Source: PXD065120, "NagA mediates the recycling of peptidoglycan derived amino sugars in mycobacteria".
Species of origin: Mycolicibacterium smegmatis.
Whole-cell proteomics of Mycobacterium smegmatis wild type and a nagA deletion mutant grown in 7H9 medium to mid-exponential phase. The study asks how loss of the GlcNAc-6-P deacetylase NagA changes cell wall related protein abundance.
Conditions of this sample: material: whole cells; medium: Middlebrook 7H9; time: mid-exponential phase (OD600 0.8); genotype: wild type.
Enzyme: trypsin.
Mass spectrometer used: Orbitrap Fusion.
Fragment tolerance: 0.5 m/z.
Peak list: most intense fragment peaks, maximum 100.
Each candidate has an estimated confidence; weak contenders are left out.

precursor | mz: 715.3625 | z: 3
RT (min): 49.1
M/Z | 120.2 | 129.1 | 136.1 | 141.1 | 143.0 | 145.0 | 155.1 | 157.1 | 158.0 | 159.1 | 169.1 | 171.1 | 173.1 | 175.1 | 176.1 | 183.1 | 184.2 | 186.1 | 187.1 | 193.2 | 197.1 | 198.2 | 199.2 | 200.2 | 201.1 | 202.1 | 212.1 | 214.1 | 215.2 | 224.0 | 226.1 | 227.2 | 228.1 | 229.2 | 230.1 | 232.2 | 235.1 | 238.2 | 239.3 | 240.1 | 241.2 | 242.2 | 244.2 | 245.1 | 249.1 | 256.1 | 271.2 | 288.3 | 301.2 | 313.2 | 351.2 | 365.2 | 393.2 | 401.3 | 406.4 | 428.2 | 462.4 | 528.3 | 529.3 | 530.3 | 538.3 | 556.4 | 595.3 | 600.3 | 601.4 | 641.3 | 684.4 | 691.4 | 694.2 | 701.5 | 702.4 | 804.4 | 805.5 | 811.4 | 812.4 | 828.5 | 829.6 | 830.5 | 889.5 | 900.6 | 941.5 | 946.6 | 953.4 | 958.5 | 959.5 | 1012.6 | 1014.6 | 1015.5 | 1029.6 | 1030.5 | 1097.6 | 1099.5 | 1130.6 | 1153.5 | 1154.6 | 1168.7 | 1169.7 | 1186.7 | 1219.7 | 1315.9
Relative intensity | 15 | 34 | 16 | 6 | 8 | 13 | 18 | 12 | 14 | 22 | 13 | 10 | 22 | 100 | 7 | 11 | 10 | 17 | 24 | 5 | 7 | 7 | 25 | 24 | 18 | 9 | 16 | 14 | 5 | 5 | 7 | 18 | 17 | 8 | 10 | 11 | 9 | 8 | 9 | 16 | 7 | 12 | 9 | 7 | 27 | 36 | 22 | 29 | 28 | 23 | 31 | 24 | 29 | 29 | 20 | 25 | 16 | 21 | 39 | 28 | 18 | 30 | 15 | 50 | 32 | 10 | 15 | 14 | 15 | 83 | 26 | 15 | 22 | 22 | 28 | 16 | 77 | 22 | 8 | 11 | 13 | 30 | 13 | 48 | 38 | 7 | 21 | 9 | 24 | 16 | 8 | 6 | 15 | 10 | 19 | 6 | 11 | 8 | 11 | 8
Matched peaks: 175.1 is y1; 288.3 is y2; 401.3 is y3; 529.3 is y4; 600.3 is y5; 701.5 is y6; 351.2 is y6²⁺; 829.6 is y7; 958.5 is y8; 1029.6 is y9; 1130.6 is y10; 256.1 is b3; 393.2 is b4; 197.1 is b4²⁺; 828.5 is b8; 1186.7 is b12; 271.2 is y2-NH3; 684.4 is y6-NH3; 812.4 is y7-NH3; 1012.6 is y9-NH3; 238.2 is b3-H2O; 811.4 is b8-NH3; 1097.6 is b11-H2O; 1168.7 is b12-H2O; 129.1 is a2; 365.2 is a4; 528.3 is a5; 157.1 is b2 or y1-H2O; 136.1 is Y immonium; 702.4 is y6+i; 830.5 is y7+i; 1030.5 is y9+i
Peptide: VGVHYGTNADTAEQTAQLIR (high, 99%)
Chemical formula: C91H146N28O32; Precursor mass error: -0.1 ppm; Explained intensity: 47%; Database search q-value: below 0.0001; Protein's organism: Mycolicibacterium smegmatis; Measured neutral mass: 2143.066 Da